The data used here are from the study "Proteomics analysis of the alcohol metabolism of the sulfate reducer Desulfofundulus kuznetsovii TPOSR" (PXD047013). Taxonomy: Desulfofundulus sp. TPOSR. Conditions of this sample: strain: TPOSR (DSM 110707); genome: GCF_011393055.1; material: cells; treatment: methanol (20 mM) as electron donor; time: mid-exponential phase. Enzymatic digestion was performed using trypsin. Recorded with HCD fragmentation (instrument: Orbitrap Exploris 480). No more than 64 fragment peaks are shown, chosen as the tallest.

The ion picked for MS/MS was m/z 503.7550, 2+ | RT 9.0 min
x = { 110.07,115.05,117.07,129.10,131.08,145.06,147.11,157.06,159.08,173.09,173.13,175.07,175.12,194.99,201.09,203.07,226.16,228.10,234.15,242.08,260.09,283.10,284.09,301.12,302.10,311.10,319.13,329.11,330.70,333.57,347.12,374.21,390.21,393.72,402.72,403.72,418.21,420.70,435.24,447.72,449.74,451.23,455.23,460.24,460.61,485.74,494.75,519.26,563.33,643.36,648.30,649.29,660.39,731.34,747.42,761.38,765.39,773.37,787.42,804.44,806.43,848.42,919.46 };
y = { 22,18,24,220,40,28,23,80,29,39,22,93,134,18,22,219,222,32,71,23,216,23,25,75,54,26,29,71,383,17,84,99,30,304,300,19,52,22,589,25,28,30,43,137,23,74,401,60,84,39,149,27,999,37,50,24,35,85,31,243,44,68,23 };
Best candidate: SDGSPKPYR
Confidence in the match: 0.99
Mods: none | Formula: C43H67N13O15 | Monoisotopic mass: 1005.4880 Da | Explained intensity: 75% | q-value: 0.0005 | Precursor neutral mass: 1005.495 Da | Cleavage: one end was not made by the enzyme | Stretches of unproven order: P7-Y8
Ions assigned: 117.07: int GS-CO | 145.06: int GS | 175.07: a2+ | 175.12: y1+ | 203.07: b2+ | 226.16: int PK | 242.08: b3-H2O+ | 260.09: b3+ | 319.13: a4+ | 329.11: b4-H2O+ | 330.70: y5++ | 347.12: b4+ | 374.21: y6++ | 393.72: y7-H2O++ | 402.72: y7++ | 418.21: y3-NH3+ | 435.24: y3+ | 451.23: y8-H2O++ | 460.24: y8++ | 494.75: precursor-H2O++ | 563.33: y4+ | 643.36: y5-NH3+ | 660.39: y5+ | 747.42: y6+ | 787.42: y7-NH3+ | 804.44: y7+